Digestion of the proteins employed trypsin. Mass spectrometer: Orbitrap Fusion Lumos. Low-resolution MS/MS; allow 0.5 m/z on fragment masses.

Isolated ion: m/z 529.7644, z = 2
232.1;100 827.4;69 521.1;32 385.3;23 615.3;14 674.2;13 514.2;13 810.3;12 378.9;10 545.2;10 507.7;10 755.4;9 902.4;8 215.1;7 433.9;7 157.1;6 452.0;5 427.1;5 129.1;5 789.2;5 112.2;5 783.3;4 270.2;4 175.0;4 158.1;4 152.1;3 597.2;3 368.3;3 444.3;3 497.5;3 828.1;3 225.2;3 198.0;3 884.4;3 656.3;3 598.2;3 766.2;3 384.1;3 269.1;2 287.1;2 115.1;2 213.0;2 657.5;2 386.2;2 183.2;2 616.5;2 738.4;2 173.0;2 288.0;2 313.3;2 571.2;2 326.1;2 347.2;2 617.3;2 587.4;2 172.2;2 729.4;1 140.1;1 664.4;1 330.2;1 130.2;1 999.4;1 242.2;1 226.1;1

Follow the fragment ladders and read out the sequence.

The precursor's neutral mass is 1057.514 Da, given m/z 529.7644 and charge 2+.

y ions, from the C-terminus, starting at water plus a proton (19.018):
y1 175.0: +156.0 = R
y2 232.1: +57.1 = G
y4 444.3: +212.2 = a gap that could be D + P, or L/I + V
y5 545.2: +100.9 = T
y6 674.2: +129.0 = E
y7 789.2: +115.0 = D
y8 902.4: +113.2 = L/I
Subtracting the last y ion from MH+: 156.1 = R

b series from the N-terminal end, starting value H+ (1.007):
b2 270.2: +269.2 = a gap that could be L/I + R
b3 385.3: +115.1 = D
b4 514.2: +128.9 = E
b5 615.3: +101.1 = T
b7 827.4: +212.1 = a gap that could be D + P, or L/I + V
From the final b ion to the whole peptide (MH+ minus water): 213.1 = a gap that could be G + R, or N + V

Putting the steps together: RLDET[212.1 Da]GR. This is not a full sequence. L stands for leucine or isoleucine, which have the same mass.

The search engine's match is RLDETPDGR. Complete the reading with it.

212.1: PD, 212.080 by calculation
The whole peptide comes to 1057.515 Da, against 1057.514 measured.

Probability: 99%
Peaks accounted for: 129.1 a1; 157.1 y1-18; 175.0 y1; 215.1 y2-17; 232.1 y2; 270.2 b2; 385.3 b3; 386.2 b3 iso1; 427.1 y4-17; 444.3 y4; 514.2 b4; 521.1 p-18^2; 545.2 y5; 597.2 b5-18; 615.3 b5; 616.5 b5 iso1; 656.3 y6-18; 674.2 y6; 789.2 y7; 810.3 b7-17; 827.4 b7; 902.4 y8